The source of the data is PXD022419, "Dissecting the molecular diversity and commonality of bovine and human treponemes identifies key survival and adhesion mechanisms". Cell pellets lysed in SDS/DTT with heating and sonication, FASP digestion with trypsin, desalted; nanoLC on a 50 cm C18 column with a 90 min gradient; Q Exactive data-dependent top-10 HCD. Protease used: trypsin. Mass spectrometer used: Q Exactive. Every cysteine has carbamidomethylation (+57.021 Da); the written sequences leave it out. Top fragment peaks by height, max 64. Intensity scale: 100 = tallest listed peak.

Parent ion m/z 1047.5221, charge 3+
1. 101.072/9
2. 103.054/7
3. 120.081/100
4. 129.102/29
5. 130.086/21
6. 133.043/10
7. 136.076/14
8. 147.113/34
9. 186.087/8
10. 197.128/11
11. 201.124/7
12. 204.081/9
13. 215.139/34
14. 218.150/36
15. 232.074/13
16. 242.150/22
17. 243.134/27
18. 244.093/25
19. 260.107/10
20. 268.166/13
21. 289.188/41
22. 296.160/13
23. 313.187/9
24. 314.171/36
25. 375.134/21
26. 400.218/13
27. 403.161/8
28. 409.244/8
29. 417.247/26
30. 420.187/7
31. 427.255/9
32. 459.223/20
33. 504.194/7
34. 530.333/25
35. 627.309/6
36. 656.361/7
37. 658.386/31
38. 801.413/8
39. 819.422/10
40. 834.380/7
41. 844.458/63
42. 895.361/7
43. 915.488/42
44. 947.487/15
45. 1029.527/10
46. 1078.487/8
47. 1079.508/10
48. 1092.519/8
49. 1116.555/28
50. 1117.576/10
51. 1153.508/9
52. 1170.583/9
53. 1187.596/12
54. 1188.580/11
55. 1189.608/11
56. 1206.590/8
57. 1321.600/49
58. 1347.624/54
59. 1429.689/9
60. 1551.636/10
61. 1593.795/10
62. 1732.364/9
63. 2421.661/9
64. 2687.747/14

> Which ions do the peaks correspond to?
y1+ +K at 147.11; y2+ +A at 218.15; y3+ +A at 289.19; y4+ +Q at 417.25; y5+ +L at 530.33; y7+ +GA at 658.39; y9+ +GE at 844.46; y10+ +A at 915.49; y11+ +N at 1029.53; y12+ +S at 1116.56; y13+ +A at 1187.60; y14+ +C at 1347.62; y16+ +FV at 1593.80; b2+ +EL at 243.13; b3+ +A at 314.17; b4+ +L at 427.26; b6+ +TQ at 656.36; b7+ +Y at 819.42; b8+ +Q at 947.49; b11+ +MGA at 1206.59; b12+ +D at 1321.60; y1-H2O+ at 129.10; y1-NH3+ at 130.09; y2-NH3+ at 201.12; y4-NH3+ at 400.22; y13-NH3+ at 1170.58; y15-NH3+ at 1429.69; b3-H2O+ at 296.16; b4-H2O+ at 409.24; b7-H2O+ at 801.41; b11-H2O+ at 1188.58; a2+ at 215.14; int(NA) at 186.09; int(CA-CO) at 204.08; int(CA) at 232.07; int(LQ) at 242.15; int(GAD) at 244.09; int(QM) at 260.11; int(ALQ) at 313.19; int(MGAD) at 375.13; int(QYQ) at 420.19; imm Q at 101.07; imm F at 120.08; imm C(cam) at 133.04; imm Y at 136.08

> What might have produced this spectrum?
* ELALTQYQMGADIIFVCASNAGEGALQAAK, 0.99

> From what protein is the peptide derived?
ABC transporter substrate-binding protein PnrA-like domain-containing protein (HMPREF9195_01189, A0AA87NRV4, Treponema medium), residues 209 to 238.

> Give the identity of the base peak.
Identity of m/z 120.081: imm F - the immonium ion of phenylalanine.

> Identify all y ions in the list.
y1, y2, y3, y4, y5, y7, y9, y10, y11, y12, y13, y14 and y16.

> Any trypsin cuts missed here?
Missed cleavages: none.